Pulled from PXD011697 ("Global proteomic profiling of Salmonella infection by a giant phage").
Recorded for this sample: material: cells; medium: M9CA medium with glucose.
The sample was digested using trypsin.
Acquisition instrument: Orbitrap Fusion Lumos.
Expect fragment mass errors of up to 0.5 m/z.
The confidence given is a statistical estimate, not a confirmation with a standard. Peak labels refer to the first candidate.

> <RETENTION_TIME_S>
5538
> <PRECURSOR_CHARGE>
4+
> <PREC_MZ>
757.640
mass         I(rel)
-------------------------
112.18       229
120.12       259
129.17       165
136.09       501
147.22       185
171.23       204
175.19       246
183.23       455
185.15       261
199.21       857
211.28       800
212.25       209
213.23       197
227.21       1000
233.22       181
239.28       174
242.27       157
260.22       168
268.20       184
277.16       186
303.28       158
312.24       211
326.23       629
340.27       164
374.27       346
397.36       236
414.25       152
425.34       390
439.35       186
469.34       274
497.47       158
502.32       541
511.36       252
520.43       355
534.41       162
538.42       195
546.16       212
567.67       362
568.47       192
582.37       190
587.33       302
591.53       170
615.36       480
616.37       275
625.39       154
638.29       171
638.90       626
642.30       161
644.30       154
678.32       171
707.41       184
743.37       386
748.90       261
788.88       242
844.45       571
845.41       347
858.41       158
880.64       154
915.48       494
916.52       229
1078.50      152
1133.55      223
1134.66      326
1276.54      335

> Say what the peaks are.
{"y1 +R": 175.19, "y2 +Q": 303.28, "y3 +A": 374.27, "y4 +Q": 502.32, "y5 +L": 615.36, "y6 +Q": 743.37, "y7 +T": 844.45, "y8 +A": 915.48, "y9 +Y": 1078.50, "y13++": 748.90, "b2 +LL": 227.21, "b3 +V": 326.23, "b4 +V": 425.34, "b5 +I": 538.42, "b5-H2O": 520.43, "a2": 199.21, "a4": 397.36, "imm Y": 136.09, "y7 M+1": 845.41, "y8 M+1": 916.52}

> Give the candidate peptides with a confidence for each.
LLVVIGPC(cam)SIHDLNAAM(ox)EYATQLQAQR
P(correct): 0.99
Also possible: none close

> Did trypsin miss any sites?
No, none.

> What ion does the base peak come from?
m/z 227.21 represents b2, namely the first 2 residues (LL), charge 1+.